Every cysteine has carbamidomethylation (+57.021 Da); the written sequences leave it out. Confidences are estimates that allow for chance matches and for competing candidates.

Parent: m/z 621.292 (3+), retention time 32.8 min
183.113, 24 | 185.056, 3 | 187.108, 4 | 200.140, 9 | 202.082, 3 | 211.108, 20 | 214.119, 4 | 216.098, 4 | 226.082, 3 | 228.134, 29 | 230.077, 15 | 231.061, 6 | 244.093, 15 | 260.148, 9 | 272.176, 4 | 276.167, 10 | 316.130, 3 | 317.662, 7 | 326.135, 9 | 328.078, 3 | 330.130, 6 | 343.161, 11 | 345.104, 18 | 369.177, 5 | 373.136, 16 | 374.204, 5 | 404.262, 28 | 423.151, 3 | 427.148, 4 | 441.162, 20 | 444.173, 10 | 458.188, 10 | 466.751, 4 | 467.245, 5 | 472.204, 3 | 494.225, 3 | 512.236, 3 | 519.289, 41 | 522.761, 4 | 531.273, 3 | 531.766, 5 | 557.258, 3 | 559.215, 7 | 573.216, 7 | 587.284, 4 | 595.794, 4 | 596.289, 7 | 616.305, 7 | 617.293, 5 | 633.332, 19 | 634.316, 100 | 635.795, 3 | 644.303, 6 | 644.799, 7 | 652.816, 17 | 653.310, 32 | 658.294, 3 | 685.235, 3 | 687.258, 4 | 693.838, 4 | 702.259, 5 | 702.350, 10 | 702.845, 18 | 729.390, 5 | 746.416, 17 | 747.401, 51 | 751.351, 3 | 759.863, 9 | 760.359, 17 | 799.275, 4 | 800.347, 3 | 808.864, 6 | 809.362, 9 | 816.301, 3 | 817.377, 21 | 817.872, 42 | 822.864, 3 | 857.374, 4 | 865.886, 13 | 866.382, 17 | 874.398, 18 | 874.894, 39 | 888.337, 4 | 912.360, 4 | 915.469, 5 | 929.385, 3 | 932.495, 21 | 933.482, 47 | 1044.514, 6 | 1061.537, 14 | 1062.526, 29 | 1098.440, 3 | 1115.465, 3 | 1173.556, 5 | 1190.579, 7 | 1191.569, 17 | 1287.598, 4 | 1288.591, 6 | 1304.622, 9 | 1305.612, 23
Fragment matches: 276.167 is y2, 404.262 is y3, 519.289 is y4, 260.148 is y4++, 634.316 is y5, 317.662 is y5++, 747.401 is y6, 374.204 is y6++, 933.482 is y7, 467.245 is y7++, 1062.526 is y8, 531.766 is y8++, 1191.569 is y9, 596.289 is y9++, 1305.612 is y10, 653.310 is y10++, 702.845 is y11++, 760.359 is y12++, 817.872 is y13++, 874.894 is y14++, 228.134 is b2, 343.161 is b3, 458.188 is b4, 557.258 is b5, 800.347 is b7, 929.385 is b8, 1115.465 is b9, 616.305 is y5-H2O, 617.293 is y5-NH3, 729.390 is y6-H2O, 915.469 is y7-H2O, 1044.514 is y8-H2O, 522.761 is y8-H2O++, 1173.556 is y9-H2O, 587.284 is y9-H2O++, 1287.598 is y10-H2O, 1288.591 is y10-NH3, 644.303 is y10-H2O++, 644.799 is y10-NH3++, 693.838 is y11-H2O++, 751.351 is y12-H2O++, 808.864 is y13-H2O++, 809.362 is y13-NH3++, 865.886 is y14-H2O++, 866.382 is y14-NH3++, 211.108 is b2-NH3, 326.135 is b3-NH3, 441.162 is b4-NH3, 912.360 is b8-NH3, 1098.440 is b9-NH3, 200.140 is a2, 202.082 is int ND-CO, 214.119 is int VN, 216.098 is int NE-CO, 226.082 is int NE-H2O, 230.077 is int ND, 231.061 is int DD, 244.093 is int NE, 316.130 is int EW, 330.130 is int DDV, 345.104 is int NDD, 373.136 is int NEE, 444.173 is int NDDV, 472.204 is int VNEE, 559.215 is int NEEW
Leading candidate: LNDDVNEEWIN(deam)DKTR 99%
Calculated monoisotopic mass: 1860.8490 Da; Explained intensity: 76%; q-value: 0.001; Source protein: NADH-ubiquinone oxidoreductase 78 kDa subunit, mitochondrial (CTHT_0005960, G0RYA1); Location: 289-303

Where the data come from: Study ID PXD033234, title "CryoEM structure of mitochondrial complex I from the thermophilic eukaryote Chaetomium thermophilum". The analysed material came from Thermochaetoides thermophila. Experimental condition: material: purified mitochondrial complex I. Cleavage enzyme: trypsin. Mass spectrometer Orbitrap Fusion Lumos, fragmentation HCD.